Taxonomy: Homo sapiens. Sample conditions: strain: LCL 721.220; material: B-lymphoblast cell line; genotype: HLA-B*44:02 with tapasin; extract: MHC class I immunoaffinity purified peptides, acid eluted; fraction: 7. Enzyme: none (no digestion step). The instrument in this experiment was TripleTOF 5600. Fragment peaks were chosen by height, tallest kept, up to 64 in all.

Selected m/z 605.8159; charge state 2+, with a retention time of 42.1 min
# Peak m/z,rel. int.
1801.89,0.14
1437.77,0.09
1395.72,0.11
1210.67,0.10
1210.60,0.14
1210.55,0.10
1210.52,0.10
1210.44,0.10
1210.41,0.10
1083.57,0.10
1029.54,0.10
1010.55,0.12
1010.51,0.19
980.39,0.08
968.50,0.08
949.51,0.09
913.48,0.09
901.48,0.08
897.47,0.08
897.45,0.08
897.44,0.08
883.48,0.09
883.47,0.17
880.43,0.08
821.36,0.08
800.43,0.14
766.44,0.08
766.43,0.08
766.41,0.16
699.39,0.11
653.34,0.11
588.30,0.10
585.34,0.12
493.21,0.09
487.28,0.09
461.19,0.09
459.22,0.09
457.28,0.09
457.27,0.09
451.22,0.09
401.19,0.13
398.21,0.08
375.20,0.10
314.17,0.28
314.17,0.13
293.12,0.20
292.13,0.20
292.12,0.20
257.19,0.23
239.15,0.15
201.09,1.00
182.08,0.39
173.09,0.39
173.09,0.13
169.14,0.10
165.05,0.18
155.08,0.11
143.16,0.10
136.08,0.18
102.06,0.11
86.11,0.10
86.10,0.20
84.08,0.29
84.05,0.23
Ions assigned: y1 182.08; y6 766.41; y7 897.45; y8 1010.55; b2 201.09; b3 314.17; b7 800.43; b8 901.48; b9 1029.54; y2-H2O 292.13; y7-NH3 880.43; b8-H2O 883.47; a2 173.09; imm E-H2O 84.05; imm L/I 86.10; imm E 102.06; imm Y 136.08
Peptide: AELMKNLTQY 99%
Modified residues: none
Molecular formula: C53H87N13O17S
Calculated mass: 1209.6064 Da
Cleavages seen: 6 of 9
Measured neutral mass: 1209.617 Da